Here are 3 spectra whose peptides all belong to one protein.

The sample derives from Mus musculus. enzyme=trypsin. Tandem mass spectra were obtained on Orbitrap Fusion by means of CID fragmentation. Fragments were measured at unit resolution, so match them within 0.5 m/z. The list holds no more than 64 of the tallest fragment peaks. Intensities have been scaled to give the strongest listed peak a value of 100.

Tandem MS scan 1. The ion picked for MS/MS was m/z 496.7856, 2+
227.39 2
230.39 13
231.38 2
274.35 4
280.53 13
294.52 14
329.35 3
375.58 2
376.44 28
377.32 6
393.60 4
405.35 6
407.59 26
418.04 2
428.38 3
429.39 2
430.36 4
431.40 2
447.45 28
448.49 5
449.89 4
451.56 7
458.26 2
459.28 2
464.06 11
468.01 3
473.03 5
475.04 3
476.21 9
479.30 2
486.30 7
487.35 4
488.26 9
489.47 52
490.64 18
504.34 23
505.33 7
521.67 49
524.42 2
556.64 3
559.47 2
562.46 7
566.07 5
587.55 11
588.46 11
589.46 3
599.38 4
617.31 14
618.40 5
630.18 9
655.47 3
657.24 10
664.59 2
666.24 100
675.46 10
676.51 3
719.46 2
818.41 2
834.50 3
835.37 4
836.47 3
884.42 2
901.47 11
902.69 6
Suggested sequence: TGDMVLK[TMT6plex] - 0.98
Matched peaks:
m/z 274.35: b3
m/z 376.44: y1
m/z 405.35: b4
m/z 486.30: b5-H2O
m/z 489.47: y2
m/z 490.64: y2 M+1
m/z 504.34: b5
m/z 505.33: b5 M+1
m/z 588.46: y3
m/z 599.38: b6-H2O
m/z 617.31: b6
m/z 618.40: b6 M+1
m/z 834.50: y5

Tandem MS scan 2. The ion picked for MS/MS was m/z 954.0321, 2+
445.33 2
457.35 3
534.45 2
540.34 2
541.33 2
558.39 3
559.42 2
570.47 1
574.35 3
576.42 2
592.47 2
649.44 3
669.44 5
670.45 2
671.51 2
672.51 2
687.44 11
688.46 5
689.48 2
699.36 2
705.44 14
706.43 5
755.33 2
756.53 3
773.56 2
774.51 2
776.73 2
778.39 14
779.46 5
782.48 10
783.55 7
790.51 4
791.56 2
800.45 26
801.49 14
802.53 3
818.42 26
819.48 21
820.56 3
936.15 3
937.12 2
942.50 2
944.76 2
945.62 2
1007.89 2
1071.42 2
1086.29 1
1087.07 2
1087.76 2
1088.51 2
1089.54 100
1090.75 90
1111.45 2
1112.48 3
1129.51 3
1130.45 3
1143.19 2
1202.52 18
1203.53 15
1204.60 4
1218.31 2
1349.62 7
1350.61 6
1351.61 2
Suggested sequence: ILETTFIPTIEDTGK[TMT6plex] - 0.99
Matched peaks:
m/z 457.35: b4
m/z 540.34: b5-H2O
m/z 558.39: b5
m/z 649.44: y4
m/z 687.44: b6-H2O
m/z 688.46: b6-H2O M+1
m/z 705.44: b6
m/z 706.43: b6 M+1
m/z 778.39: y5
m/z 779.46: y5 M+1
m/z 790.51: a7
m/z 800.45: b7-H2O
m/z 801.49: b7-H2O M+1
m/z 818.42: b7
m/z 1071.42: y8-H2O
m/z 1089.54: y8
m/z 1129.51: b10
m/z 1202.52: y9
m/z 1203.53: y9 M+1
m/z 1349.62: y10
m/z 1350.61: y10 M+1

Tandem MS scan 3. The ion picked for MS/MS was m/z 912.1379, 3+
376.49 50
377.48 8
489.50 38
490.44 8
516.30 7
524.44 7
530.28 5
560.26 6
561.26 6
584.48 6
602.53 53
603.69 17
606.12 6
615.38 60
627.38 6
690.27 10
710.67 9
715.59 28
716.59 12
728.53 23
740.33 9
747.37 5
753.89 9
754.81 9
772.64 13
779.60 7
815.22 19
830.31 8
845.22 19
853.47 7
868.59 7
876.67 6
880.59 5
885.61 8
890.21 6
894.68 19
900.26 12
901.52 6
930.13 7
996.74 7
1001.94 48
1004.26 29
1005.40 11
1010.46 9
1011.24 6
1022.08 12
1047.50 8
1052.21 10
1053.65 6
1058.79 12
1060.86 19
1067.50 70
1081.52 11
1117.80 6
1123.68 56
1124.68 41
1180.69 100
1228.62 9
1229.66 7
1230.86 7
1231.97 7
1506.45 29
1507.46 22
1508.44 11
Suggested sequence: EGDTVIISC[Carbamidomethyl]TC[Carbamidomethyl]GNVPETWIILK[TMT6plex] - 0.99
Matched peaks:
m/z 376.49: y1
m/z 377.48: y1 M+1
m/z 489.50: y2
m/z 490.44: y2 M+1
m/z 584.48: y3-H2O
m/z 602.53: y3
m/z 603.69: y3 M+1
m/z 615.38: b6
m/z 715.59: y4
m/z 716.59: y4 M+1
m/z 728.53: b7
m/z 753.89: b14++
m/z 830.31: y12++
m/z 880.59: y13++
m/z 901.52: y5
m/z 1004.26: y15++
m/z 1010.46: b18++
m/z 1060.86: y16++
m/z 1123.68: b20++
m/z 1228.62: y8
m/z 1229.66: y8 M+1

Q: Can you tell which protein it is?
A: Vascular cell adhesion protein 1 (Vcam1, P29533).

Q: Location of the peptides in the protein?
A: ILETTFIPTIEDTGK (465-479), EGDTVIISCTCGNVPETWIILK (615-636), TGDMVLK (641-647).

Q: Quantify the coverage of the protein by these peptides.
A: 44 of 739 amino acid residues (6%).